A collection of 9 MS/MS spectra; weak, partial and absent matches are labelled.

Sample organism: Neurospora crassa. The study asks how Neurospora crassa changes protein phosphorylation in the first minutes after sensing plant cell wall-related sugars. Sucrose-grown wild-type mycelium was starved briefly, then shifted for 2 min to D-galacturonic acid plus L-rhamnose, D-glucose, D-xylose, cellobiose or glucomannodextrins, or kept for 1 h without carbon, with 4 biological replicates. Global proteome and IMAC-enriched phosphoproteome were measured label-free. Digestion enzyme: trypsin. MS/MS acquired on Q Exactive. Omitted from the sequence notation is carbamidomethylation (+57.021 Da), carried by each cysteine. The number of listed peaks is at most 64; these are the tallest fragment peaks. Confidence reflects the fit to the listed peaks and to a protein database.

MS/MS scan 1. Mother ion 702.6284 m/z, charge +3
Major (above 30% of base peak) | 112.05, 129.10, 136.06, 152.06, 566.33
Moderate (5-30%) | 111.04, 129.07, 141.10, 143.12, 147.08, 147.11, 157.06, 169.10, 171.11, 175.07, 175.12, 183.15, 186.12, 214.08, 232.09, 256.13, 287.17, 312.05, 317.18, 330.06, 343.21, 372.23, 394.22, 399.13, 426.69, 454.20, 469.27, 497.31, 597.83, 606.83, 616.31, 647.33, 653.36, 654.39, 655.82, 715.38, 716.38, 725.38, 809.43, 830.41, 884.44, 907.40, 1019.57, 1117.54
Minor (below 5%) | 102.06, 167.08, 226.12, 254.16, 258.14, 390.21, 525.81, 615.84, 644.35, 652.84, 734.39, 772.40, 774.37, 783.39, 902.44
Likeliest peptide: SSGLS(+79.97)S(+79.97)VPAS(+79.97)RPSSPPPGAK
Assignment confidence: 0.20
Next best: SSGLSS(+79.97)VPAS(+79.97)RPS(+79.97)SPPPGAK 0.15; SSGLS(+79.97)S(+79.97)VPASRPS(+79.97)SPPPGAK 0.15; SSGLSS(+79.97)VPASRPS(+79.97)S(+79.97)PPPGAK 0.05
The peaks do not settle the modification site.
Identified fragments for the first candidate: 147.11 = y1 +K, 372.23 = y4 +PGA, 469.27 = y5 +P, 566.33 = y6 +P, 653.36 = y7 +S, 616.31 = y12 2+, 175.07 = b2 +SS, 232.09 = b3 +G, 129.10 = y1-H2O, 258.14 = y3-NH3, 615.84 = y13-H3PO4 2+, 655.82 = y13-H2O 2+, 157.06 = b2-H2O, 214.08 = b3-H2O, 147.08 = a2, 226.12 = internal PGA

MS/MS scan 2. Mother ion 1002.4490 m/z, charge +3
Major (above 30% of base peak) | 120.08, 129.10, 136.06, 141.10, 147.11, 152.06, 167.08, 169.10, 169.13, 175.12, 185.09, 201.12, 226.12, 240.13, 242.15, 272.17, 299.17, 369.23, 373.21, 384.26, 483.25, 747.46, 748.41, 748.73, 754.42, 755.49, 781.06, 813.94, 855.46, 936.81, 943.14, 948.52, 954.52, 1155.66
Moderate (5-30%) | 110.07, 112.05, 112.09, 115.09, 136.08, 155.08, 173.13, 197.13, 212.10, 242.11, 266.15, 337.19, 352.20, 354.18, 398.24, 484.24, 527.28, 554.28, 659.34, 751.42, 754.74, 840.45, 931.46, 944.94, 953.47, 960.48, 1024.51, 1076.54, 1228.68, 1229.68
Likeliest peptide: DTSFDGPAS(+79.97)PRS(+79.97)PMSRPPPLPPTSPPR at M+1
Assignment confidence: 0.25
Next best: DTS(+79.97)FDGPASPRS(+79.97)PMSRPPPLPPTSPPR at M+1 0.15; DT(+79.97)SFDGPASPRS(+79.97)PMSRPPPLPPTSPPR at M+1 0.10
The peaks do not settle the modification site.
Identified fragments for the first candidate: 175.12 = y1 +R, 272.17 = y2 +P, 369.23 = y3 +P, 751.42 = y7, 1155.66 = y11, 813.94 = y15 2+, 352.20 = y3-NH3, 112.09 = imm. R-NH3, 120.08 = imm. F

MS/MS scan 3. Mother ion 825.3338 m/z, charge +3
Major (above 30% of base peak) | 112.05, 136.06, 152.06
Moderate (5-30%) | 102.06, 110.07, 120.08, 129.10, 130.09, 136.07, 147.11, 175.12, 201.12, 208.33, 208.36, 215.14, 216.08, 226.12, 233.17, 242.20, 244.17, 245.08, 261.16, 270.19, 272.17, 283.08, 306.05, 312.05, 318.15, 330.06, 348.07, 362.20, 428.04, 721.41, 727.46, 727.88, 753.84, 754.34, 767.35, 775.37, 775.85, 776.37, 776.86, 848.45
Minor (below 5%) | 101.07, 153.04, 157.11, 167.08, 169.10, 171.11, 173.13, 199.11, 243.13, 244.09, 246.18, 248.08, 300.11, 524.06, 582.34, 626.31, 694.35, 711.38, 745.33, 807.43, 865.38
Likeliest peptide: RIPTNEDSDDDEDENS(+79.97)SITGGK
Assignment confidence: 0.40
Next best: RIPTNEDSDDDEDENSS(+79.97)ITGGK 0.30; RIPTNEDS(+79.97)DDDEDENSSITGGK 0.10
The peaks do not settle the modification site.
Protein: WD repeat-containing protein jip5 (jip5, Q7S4F7)
Identified fragments for the first candidate: 147.11 = y1 +K, 261.16 = y3 +GG, 362.20 = y4 +T, 270.19 = b2 +RI, 582.34 = b5 +PTN, 711.38 = b6 +E, 129.10 = y1-H2O, 130.09 = y1-NH3, 175.12 = b3-H2O 2+, 694.35 = b6-NH3, 242.20 = a2, 102.06 = imm. E

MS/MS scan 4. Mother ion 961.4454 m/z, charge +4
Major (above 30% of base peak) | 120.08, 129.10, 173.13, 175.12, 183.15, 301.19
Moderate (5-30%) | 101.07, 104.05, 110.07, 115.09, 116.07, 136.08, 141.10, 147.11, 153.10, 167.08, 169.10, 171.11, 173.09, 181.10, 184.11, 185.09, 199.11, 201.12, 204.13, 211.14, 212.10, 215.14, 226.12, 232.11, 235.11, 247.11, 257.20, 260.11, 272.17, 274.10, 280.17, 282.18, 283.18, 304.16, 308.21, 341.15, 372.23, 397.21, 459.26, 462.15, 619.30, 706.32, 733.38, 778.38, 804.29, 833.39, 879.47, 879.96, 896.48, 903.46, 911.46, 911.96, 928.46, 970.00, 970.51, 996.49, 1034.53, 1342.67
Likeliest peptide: TSDS(+79.97)PHVPQDPTVCWDPNGTVKPIGLEPMTAEER at M+2
Assignment confidence: 0.40
Next best: TS(+79.97)DSPHVPQDPTVCWDPNGTVKPIGLEPMTAEER at M+2 0.10; T(+79.97)SDSPHVPQDPTVCWDPNGTVKPIGLEPMTAEER at M+2 0.05
The peaks do not settle the modification site.
Identified fragments for the first candidate: 175.12 = y1 +R, 304.16 = y2 +E, 833.39 = y7, 1342.67 = y12, 970.00 = y18 2+, 804.29 = b7, 706.32 = b7-H3PO4, 101.07 = imm. Q, 104.05 = imm. M, 110.07 = imm. H, 970.51 = y18 2+ isotope

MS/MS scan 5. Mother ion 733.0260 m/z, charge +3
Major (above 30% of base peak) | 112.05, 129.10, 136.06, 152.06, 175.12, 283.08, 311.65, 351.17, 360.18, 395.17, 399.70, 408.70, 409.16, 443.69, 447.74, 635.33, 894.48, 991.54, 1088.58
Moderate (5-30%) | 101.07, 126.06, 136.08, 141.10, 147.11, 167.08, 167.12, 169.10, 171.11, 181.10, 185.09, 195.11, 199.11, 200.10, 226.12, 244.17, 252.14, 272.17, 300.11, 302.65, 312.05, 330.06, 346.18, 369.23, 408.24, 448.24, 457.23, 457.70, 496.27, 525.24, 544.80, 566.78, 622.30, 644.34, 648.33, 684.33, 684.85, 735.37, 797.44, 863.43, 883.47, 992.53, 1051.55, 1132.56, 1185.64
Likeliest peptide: no peptide assigned

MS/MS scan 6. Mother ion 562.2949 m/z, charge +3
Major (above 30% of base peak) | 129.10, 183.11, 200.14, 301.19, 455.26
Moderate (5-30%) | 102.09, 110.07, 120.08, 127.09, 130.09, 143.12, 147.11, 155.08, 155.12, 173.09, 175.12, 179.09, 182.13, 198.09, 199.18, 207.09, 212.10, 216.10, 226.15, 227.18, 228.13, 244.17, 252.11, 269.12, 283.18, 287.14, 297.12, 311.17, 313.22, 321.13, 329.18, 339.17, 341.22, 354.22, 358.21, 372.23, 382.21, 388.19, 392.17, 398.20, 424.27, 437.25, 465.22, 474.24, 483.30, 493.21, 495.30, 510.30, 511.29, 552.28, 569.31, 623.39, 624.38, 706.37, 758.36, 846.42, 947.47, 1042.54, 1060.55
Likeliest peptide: SLDPDLLQT(+79.97)LLTFK at M+1
Assignment confidence: 0.25
Next best: SLDPDLLQTLLT(+79.97)FK at M+1 0.10; S(+79.97)LDPDLLQTLLTFK at M+1 0.10; RKDEPANVTFADPPK 0.05
Identified fragments for the first candidate: 147.11 = y1 +K, 129.10 = y1-H2O, 130.09 = y1-NH3, 183.11 = b2-H2O, 120.08 = imm. F

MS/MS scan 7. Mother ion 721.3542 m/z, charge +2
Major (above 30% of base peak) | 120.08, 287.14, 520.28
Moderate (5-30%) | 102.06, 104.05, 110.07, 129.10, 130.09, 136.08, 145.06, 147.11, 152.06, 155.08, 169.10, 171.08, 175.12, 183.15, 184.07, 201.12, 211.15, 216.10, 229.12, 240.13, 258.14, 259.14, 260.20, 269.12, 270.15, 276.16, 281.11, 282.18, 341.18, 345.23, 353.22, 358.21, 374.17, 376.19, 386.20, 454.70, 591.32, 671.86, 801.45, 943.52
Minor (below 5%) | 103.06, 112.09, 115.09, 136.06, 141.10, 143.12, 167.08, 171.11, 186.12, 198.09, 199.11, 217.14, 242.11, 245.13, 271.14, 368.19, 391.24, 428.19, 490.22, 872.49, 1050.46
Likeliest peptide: S(+79.97)RSDAPTLAAMLK at M+1
Assignment confidence: 0.60
Next best: SRS(+79.97)DAPTLAAMLK at M+1 0.10; SRSDAPT(+79.97)LAAMLK at M+1 0.05
The peaks do not settle the modification site.
Identified fragments for the first candidate: 147.11 = y1 +K, 260.20 = y2 +L, 391.24 = y3 +M, 454.70 = b8 2+, 490.22 = b9 2+ +A, 1050.46 = b10 +A, 129.10 = y1-H2O, 130.09 = y1-NH3, 428.19 = b4-H3PO4, 671.86 = p-H3PO4 2+, 104.05 = imm. M, 112.09 = imm. R-NH3

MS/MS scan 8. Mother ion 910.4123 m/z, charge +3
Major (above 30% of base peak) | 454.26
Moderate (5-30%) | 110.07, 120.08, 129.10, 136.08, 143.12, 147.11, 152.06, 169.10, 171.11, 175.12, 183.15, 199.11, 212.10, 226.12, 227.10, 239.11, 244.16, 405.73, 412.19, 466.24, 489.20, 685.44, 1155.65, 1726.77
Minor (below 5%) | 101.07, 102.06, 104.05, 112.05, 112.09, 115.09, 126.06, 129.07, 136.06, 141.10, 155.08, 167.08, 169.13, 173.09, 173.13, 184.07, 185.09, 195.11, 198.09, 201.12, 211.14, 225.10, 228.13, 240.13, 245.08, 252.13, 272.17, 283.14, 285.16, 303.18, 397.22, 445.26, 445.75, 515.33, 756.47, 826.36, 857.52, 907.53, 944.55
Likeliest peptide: MSNASDDT(+79.97)AIPEFDPNSTAGILVQR
Assignment confidence: 0.35
Next best: MSNAS(+79.97)DDTAIPEFDPNSTAGILVQR 0.25; MS(+79.97)NASDDTAIPEFDPNSTAGILVQR 0.25
The peaks do not settle the modification site.
Protein: PH domain-containing protein (NCU03886, Q7RZE1)
Identified fragments for the first candidate: 175.12 = y1 +R, 303.18 = y2 +Q, 515.33 = y4 +LV, 685.44 = y6 +GI, 756.47 = y7 +A, 857.52 = y8 +T, 944.55 = y9 +S, 1155.65 = y11 +PN, 101.07 = imm. Q, 102.06 = imm. E, 104.05 = imm. M, 112.09 = imm. R-NH3, 120.08 = imm. F

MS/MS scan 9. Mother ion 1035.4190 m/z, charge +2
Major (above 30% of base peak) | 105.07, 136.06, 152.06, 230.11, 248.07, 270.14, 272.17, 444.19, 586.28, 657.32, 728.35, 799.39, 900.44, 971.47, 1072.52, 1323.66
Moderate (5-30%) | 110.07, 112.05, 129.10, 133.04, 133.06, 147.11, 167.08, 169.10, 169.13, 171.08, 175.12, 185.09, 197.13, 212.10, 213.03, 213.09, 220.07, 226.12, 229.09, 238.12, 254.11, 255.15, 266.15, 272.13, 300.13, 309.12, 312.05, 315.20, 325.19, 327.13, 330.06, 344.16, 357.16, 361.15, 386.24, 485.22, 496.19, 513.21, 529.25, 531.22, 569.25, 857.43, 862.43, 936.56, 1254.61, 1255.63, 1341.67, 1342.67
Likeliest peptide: SCLT(+79.97)SSS(+79.97)ITATAAAGPCPR at M+2
Assignment confidence: 0.55
Next best: SCLTS(+79.97)SS(+79.97)ITATAAAGPCPR at M+2 0.20; SCLT(+79.97)SS(+79.97)SITATAAAGPCPR at M+2 0.10; SCLTS(+79.97)S(+79.97)SITATAAAGPCPR at M+2 0.05
The peaks do not settle the modification site.
Protein: CCC1 (NCU11307, A7UWP0)
Identified fragments for the first candidate: 175.12 = y1 +R, 272.17 = y2 +P, 529.25 = y4 +PC, 586.28 = y5 +G, 657.32 = y6 +A, 728.35 = y7 +A, 799.39 = y8 +A, 900.44 = y9 +T, 971.47 = y10 +A, 1072.52 = y11 +T, 248.07 = b2 +SC, 361.15 = b3 +L, 255.15 = y2-NH3, 569.25 = y5-NH3, 1254.61 = y13-H3PO4, 1341.67 = y14-H3PO4, 444.19 = b4-H3PO4, 531.22 = b5-H3PO4, 220.07 = a2, 226.12 = internal AGP, 133.04 = imm. C(cam), 1342.67 = y14-H3PO4 isotope